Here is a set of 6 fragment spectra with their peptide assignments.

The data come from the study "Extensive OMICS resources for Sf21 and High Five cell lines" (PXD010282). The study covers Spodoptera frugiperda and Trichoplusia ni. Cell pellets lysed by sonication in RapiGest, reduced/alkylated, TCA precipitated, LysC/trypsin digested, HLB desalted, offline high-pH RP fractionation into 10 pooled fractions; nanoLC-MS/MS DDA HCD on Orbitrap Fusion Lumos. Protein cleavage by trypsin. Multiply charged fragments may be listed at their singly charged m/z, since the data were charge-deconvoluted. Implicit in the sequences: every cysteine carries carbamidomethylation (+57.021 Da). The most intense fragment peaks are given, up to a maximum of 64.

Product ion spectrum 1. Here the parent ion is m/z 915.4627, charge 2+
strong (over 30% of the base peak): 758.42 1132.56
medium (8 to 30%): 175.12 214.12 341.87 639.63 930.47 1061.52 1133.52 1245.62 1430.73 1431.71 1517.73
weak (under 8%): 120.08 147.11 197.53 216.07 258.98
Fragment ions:
- y1, 175.12
- y8, 758.42
- y10, 930.47
- y11, 1061.52
- y12, 1132.56
- y13, 1245.62
- y16, 1430.73
- y17, 1517.73
- b2, 214.12
Best match: VNVSGGALAMGDPVSATGAR (90%)
Theoretical neutral mass: 1828.9101 Da
From protein: 3-ketoacyl-CoA thiolase, mitochondrial-like (LOC113502255, A0A7E5WFS1)
Species: Trichoplusia ni
Measured neutral mass: 1828.911 Da

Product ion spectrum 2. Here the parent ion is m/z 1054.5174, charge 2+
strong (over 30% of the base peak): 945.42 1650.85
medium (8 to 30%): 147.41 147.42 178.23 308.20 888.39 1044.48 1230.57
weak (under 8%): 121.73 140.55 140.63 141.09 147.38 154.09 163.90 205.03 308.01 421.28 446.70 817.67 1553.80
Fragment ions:
- y8, 888.39
- y9, 945.42
- y10, 1044.48
- y11, 1230.57
- y14, 1553.80
- y15, 1650.85
- int. PPL, 308.20
- int. PPLL, 421.28
Best match: AGAEEPPLLWVGPQAADCAR (90%)
Theoretical neutral mass: 2107.0157 Da
From protein: Protein furry isoform X1 (LOC113504291, A0A7E5WQ86)
Species: Trichoplusia ni
Measured neutral mass: 2107.020 Da

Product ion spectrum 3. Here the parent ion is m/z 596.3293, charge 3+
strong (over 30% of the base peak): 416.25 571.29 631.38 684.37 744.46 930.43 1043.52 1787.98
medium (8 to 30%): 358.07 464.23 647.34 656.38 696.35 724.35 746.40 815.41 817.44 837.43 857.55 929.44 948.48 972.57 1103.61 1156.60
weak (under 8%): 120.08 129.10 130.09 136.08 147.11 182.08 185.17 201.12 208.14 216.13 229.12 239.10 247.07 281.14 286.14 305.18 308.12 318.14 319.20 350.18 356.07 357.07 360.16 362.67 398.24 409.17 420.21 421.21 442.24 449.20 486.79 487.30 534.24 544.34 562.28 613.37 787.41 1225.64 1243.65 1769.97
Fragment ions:
- y1, 147.11
- y3, 319.20
- y4, 416.25
- y5, 544.34
- y6, 631.38
- y7, 744.46
- y8, 857.55
- y9, 972.57
- y9++, 486.79
- y10, 1103.61
- b4, 442.24
- b5, 571.29
- b5++, 286.14
- b6, 684.37
- b7, 815.41
- b8, 930.43
- b9, 1043.52
- b10, 1156.60
- b11, 1243.65
- y1-H2O, 129.10
- y1-NH3, 130.09
- y2-NH3, 201.12
- y4-H2O, 398.24
- y6-H2O, 613.37
- b2-NH3++, 120.08
- a6, 656.38
- int. SK, 216.13
- int. DL, 229.12
- int. MD, 247.07
- int. IMD, 360.16
Best match: RVGEEIMDLLSKPTAK (99%)
Theoretical neutral mass: 1785.9659 Da
Measured neutral mass: 1785.966 Da

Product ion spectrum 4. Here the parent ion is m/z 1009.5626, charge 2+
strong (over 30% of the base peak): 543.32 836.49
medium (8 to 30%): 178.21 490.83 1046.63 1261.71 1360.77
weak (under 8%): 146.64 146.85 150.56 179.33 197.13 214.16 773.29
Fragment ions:
- y5, 543.32
- y8, 836.49
- y10, 1046.63
- y12, 1261.71
- y13, 1360.77
- a2, 214.16
- int. PV, 197.13
Best match: QLSESIVNTPLPPVPALDK (90%)
Theoretical neutral mass: 2017.1096 Da
Measured neutral mass: 2017.111 Da

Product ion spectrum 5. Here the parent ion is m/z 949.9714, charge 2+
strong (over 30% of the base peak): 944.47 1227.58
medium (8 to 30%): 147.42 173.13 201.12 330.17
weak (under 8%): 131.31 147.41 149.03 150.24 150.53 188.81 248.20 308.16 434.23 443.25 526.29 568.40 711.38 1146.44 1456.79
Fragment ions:
- y4, 434.23
- y9, 944.47
- y12, 1227.58
- b2, 201.12
- b3, 330.17
- b4, 443.25
- b5-H2O, 526.29
- a2, 173.13
Best match: TVELTQPADPANLDSEAK (90%)
Theoretical neutral mass: 1897.9269 Da
From protein: Acetyl-CoA carboxylase isoform X1 (LOC113498903, A0A7E5W2N9)
Species: Trichoplusia ni
Measured neutral mass: 1897.928 Da

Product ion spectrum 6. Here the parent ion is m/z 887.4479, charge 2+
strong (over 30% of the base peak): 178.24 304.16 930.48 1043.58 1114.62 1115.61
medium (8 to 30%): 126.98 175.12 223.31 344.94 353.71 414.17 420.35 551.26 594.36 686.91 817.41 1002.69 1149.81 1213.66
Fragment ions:
- y1, 175.12
- y2, 304.16
- y7, 817.41
- y8, 930.48
- y9, 1043.58
- y10, 1114.62
- y11, 1213.66
- b4-H2O, 414.17
Best match: TNDTEVAIIDALVDER (90%)
Theoretical neutral mass: 1772.8792 Da
From protein: Uncharacterized protein LOC113501141 (LOC113501141, A0A7E5WCT4)
Species: Trichoplusia ni
Measured neutral mass: 1772.881 Da